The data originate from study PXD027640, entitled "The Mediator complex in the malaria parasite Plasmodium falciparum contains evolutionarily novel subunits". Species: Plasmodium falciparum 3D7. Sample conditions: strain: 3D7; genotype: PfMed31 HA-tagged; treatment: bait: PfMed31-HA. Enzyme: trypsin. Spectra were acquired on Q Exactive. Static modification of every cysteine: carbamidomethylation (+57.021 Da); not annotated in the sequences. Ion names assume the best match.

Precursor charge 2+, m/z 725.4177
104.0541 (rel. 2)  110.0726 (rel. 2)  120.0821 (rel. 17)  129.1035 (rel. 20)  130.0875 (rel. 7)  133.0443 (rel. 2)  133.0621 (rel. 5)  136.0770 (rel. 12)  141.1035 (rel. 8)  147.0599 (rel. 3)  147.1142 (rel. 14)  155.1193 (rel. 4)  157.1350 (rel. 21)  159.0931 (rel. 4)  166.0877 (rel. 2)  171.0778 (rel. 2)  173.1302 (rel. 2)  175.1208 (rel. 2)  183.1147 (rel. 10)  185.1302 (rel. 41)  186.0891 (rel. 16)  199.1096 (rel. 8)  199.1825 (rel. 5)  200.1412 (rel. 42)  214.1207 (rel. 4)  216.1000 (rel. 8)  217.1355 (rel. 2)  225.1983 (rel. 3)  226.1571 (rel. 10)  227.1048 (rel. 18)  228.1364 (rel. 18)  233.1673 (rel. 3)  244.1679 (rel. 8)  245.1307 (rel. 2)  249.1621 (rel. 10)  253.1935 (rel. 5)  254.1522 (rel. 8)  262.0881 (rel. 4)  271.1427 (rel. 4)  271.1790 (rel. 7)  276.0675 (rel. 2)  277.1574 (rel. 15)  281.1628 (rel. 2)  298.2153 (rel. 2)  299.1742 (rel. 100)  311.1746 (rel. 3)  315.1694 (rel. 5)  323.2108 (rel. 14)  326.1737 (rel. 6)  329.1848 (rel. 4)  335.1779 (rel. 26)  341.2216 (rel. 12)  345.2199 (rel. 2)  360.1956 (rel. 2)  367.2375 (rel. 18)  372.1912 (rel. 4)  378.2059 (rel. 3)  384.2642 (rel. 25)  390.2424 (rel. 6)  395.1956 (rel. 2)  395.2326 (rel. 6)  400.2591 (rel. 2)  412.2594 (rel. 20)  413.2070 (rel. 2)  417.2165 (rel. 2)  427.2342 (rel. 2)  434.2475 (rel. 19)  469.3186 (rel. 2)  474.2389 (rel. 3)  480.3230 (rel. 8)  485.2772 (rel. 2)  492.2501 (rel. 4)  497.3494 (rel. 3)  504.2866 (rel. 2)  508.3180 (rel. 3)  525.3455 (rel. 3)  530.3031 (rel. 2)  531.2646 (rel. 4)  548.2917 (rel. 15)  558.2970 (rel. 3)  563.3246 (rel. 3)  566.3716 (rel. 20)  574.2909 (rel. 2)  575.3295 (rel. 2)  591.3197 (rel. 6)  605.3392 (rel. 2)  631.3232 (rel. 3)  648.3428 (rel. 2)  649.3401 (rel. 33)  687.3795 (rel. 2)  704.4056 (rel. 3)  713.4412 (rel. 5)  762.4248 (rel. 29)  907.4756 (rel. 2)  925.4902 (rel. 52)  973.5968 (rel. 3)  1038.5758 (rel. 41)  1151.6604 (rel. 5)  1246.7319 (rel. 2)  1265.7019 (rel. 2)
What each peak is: y1 at 147.1142; y3 at 335.1779; y4 at 434.2475; y5 at 548.2917; y6 at 649.3401; y7 at 762.4248; y8 at 925.4902; y9 at 1038.5758; y10 at 1151.6604; y11 at 1265.7019; b2 at 185.1302; b3 at 299.1742; b4 at 412.2594; b5 at 525.3455; y1-H2O at 129.1035; y1-NH3 at 130.0875; y4-NH3 at 417.2165; y5-NH3 at 531.2646; y6-H2O at 631.3232; y8-H2O at 907.4756; b3-H2O at 281.1628; b4-NH3 at 395.2326; b5-NH3 at 508.3180; a2 at 157.1350; a3 at 271.1790; a4 at 384.2642; a5 at 497.3494; internal AN at 186.0891; internal NI-CO at 200.1412; internal NV at 214.1207; internal TN at 216.1000; internal NI at 228.1364; internal LY-CO at 249.1621; internal NVG at 271.1427; internal LY at 277.1574; internal ITN-H2O at 311.1746; internal TNV at 315.1694; internal ITN at 329.1848; internal NIL at 341.2216; internal YIT-H2O at 360.1956; internal TNVG at 372.1912; internal YIT at 378.2059; internal ILY at 390.2424; internal YITN at 492.2501; internal NILY at 504.2866; M immonium at 104.0541; Y immonium at 136.0770
Top hit: LANILYITNVGMK
Confidence: highly likely, 90%
Could also be: none
Mods: none
Elemental formula: C66H112N16O18S
Explained intensity: 72%
Cleavages seen: 10 of 12
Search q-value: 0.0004
Observed mass: 1448.821 Da